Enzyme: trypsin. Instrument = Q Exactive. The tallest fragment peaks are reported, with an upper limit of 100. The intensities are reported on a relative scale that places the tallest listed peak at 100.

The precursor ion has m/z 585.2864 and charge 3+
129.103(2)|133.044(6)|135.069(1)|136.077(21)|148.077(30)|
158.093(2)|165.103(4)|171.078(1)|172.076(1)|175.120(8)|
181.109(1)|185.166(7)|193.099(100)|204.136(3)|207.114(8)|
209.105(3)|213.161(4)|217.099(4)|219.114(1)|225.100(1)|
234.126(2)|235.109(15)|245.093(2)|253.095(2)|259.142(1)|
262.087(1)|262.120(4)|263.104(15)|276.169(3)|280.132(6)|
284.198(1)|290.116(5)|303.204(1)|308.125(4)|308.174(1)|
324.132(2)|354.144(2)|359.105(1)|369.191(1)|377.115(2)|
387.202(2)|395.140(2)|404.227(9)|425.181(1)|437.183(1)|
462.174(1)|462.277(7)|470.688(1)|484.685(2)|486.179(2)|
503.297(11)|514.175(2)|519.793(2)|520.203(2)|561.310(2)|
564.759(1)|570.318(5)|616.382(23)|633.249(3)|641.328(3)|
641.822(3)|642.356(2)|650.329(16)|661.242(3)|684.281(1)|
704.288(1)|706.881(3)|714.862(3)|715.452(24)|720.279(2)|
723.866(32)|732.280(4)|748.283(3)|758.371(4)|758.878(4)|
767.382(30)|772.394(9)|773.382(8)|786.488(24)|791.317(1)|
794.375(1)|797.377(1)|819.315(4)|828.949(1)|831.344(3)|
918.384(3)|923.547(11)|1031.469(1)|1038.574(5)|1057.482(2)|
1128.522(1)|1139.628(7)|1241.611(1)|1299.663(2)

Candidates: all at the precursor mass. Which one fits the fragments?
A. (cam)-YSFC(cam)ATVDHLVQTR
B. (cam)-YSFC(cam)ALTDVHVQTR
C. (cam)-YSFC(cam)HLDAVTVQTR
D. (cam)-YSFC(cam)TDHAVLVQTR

Answer: D
Matched b and y ions stand at 12 for A, 11 for B, 11 for C and 20 for D.

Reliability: 0.85
Labelled peaks: {"193.099": "a1", "723.866": "y12++", "767.382": "y13++", "786.488": "y7", "715.452": "y6", "616.382": "y5", "136.077": "immonium Y", "650.329": "y11++", "235.109": "internal SF", "503.297": "y4", "923.547": "y8", "404.227": "y3", "207.114": "internal SF-CO", "175.120": "y1", "462.277": "y8++", "185.166": "internal VL-CO", "1139.628": "y10", "280.132": "a2", "133.044": "immonium C(cam)", "1038.574": "y9", "290.116": "b2-H2O", "570.318": "y10++", "217.099": "internal SF-H2O", "308.125": "b2", "758.878": "y13-H2O++ isotope", "213.161": "internal VL", "758.371": "y13-H2O++", "276.169": "y2", "714.862": "y12-H2O++", "641.822": "y11-NH3++", "209.105": "internal HA", "641.328": "y11-H2O++", "1299.663": "y11", "484.685": "b7++", "158.093": "y1-NH3", "561.310": "y10-H2O++", "377.115": "internal C(cam)TD", "520.203": "b8++", "354.144": "internal TDH", "519.793": "y9++", "253.095": "internal DH", "514.175": "internal C(cam)TDH", "324.132": "internal DHA", "387.202": "y3-NH3", "395.140": "internal SFC(cam)", "259.142": "y2-NH3", "359.105": "internal C(cam)TD-H2O", "225.100": "internal DH-CO", "425.181": "internal TDHA", "284.198": "internal AVL", "262.087": "internal C(cam)T", "437.183": "b3-H2O", "181.109": "internal HA-CO", "308.174": "internal HAV"}